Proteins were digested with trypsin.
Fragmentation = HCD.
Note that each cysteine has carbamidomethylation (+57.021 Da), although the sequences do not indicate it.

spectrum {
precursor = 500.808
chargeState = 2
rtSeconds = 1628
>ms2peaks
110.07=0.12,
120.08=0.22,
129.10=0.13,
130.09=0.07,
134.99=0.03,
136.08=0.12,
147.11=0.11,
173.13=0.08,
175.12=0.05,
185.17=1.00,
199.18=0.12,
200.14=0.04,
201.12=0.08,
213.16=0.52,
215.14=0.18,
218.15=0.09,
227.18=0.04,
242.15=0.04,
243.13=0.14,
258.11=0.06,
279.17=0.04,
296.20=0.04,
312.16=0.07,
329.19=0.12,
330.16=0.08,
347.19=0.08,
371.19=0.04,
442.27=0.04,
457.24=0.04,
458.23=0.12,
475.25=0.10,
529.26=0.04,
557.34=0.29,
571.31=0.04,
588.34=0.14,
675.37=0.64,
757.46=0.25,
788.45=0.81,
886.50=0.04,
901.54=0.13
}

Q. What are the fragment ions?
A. 147.11 [y1 +K]; 218.15 [y2 +A]; 347.19 [y3 +E]; 475.25 [y4 +Q]; 588.34 [y5 +L]; 675.37 [y6 +S]; 788.45 [y7 +I]; 901.54 [y8 +L]; 213.16 [b2 +VL]; 129.10 [y1-H2O]; 130.09 [y1-NH3]; 200.14 [y2-H2O]; 201.12 [y2-NH3]; 329.19 [y3-H2O]; 330.16 [y3-NH3]; 457.24 [y4-H2O]; 458.23 [y4-NH3]; 571.31 [y5-NH3]; 442.27 [y8-H2O^2]; 185.17 [a2]; 199.18 [int. LI-CO]; 227.18 [int. LI]; 242.15 [int. LQ]; 258.11 [int. QE]; 371.19 [int. LQE]

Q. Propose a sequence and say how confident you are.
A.
1) VLISLQEAK (confidence 99%)

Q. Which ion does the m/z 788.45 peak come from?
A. The peak at m/z 788.45 belongs to y7, i.e. the last 7 residues (ISLQEAK), charge 1+.

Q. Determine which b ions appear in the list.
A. b2.